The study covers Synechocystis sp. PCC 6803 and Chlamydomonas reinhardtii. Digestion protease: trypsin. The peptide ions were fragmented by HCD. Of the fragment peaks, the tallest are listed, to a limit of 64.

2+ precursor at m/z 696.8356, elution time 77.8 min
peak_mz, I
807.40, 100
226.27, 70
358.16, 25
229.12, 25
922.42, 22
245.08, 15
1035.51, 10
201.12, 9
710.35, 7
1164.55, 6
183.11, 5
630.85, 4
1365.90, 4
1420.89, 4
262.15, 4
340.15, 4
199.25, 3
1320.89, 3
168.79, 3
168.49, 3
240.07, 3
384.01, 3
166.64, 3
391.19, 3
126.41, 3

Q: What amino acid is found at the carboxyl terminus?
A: That is arginine (R).

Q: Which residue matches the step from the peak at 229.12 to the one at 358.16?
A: The separation is 129.04, consistent with glutamate (E) at residue mass 129.04.

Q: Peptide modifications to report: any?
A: No reportable modification.

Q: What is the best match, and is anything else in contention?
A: IDELDPATFESR
Probability correct: 99%

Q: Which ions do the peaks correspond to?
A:
mz,ion
201.12,a2
229.12,b2
245.08,int(DE)
262.15,y2
340.15,b3-H2O
358.16,b3
391.19,y3
710.35,y6
807.40,y7
922.42,y8
1035.51,y9
1164.55,y10

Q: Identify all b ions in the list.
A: b2 and b3.

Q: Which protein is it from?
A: ABC transporter domain-containing protein (CHLRE_11g467781v5, A0A2K3D802, Chlamydomonas reinhardtii), residues 179 to 190.

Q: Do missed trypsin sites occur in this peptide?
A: No missed cleavages.

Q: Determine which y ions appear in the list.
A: y2, y3, y6, y7, y8, y9 and y10.